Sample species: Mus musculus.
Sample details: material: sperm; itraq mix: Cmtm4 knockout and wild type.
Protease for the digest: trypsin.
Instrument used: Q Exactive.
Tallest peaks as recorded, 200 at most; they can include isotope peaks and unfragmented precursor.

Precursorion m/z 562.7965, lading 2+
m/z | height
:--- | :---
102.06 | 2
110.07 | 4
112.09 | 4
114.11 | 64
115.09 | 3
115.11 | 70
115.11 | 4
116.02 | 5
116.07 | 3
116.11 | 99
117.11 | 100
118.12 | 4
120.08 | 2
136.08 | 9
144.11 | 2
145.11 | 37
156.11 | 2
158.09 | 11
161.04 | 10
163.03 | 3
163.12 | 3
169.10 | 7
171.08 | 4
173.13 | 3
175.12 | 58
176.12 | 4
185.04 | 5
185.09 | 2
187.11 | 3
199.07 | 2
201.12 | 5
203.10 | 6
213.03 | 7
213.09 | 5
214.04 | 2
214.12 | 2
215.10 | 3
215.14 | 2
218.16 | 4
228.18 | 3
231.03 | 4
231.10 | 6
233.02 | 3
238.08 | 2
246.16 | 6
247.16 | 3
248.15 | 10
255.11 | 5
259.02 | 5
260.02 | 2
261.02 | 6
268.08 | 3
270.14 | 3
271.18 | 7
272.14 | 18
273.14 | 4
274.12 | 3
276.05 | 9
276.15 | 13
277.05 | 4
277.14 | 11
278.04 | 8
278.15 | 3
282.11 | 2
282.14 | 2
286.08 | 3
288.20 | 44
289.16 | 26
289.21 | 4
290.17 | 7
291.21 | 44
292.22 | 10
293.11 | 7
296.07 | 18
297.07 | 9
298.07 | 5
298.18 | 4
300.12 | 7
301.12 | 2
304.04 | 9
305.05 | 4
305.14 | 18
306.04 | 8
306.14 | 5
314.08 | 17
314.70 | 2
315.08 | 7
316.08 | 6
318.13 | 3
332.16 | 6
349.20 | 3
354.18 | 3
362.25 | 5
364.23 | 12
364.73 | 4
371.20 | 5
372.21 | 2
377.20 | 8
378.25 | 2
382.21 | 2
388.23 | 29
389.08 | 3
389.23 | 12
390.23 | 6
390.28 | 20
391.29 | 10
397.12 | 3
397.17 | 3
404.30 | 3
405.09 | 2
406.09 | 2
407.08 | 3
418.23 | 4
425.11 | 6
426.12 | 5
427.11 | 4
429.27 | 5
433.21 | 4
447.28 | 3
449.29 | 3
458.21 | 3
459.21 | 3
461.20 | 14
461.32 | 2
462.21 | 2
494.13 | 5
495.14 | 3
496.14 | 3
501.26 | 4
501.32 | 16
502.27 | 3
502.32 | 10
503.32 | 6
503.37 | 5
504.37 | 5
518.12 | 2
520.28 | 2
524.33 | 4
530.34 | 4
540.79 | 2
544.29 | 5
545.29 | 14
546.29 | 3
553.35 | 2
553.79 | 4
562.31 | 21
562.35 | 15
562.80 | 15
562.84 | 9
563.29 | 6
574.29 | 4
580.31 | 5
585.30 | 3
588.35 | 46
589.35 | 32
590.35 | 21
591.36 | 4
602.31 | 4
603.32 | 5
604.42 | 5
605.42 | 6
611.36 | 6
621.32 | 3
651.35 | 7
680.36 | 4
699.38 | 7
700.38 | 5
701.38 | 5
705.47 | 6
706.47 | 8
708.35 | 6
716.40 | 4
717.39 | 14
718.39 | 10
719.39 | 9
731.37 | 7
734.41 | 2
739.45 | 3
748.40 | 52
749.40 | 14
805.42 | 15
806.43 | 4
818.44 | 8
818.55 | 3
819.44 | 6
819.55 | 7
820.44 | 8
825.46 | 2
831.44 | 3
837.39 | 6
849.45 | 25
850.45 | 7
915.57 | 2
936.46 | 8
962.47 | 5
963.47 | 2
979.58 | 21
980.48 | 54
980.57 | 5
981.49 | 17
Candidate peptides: {"[iTRAQ4plex]-MTPAYEIR": "99%"}
PTMs: an iTRAQ 4-plex tag on the N-terminus
Chemical formula: C47[13C]3H81N12[15N]O14S
Monoisotopic mass: 1123.5818 Da
Error: -2.9 ppm
Matched intensity: 41%
Backbone bonds with an ion: 7 of 7
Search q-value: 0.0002
From protein: ATP-dependent RNA helicase A (Dhx9, O70133)
Observed mass: 1123.578 Da
Order taken from the database: none
Fragment matches: immonium E 102.06, immonium R-17 112.09, tag reporter 114.11, tag reporter 115.11, tag reporter 115.11, tag reporter 116.11, tag reporter 117.11, tag reporter M+1 118.12, immonium Y 136.08, intact tag 145.11, y1-17 158.09, y1 175.12, y1 M+1 176.12, a1 248.15, int TPA 270.14, y2-17 271.18, b1 276.15, y4-17^2 282.14, y2 288.20, y2 M+1 289.21, int PAY 332.16, a2 349.20, b2 377.20, int TPAY 433.21, int PAYE 461.20, int PAYE M+1 462.21, b4 545.29, b4 M+1 546.29, p-18^2 553.79, p^2 562.80, int PAYEI 574.29, y4 580.31, y5 651.35, a5 680.36, b5 708.35, y6-17 731.37, y6 748.40, y6 M+1 749.40, y7-18 831.44, b6 837.39, y7 849.45, y7 M+1 850.45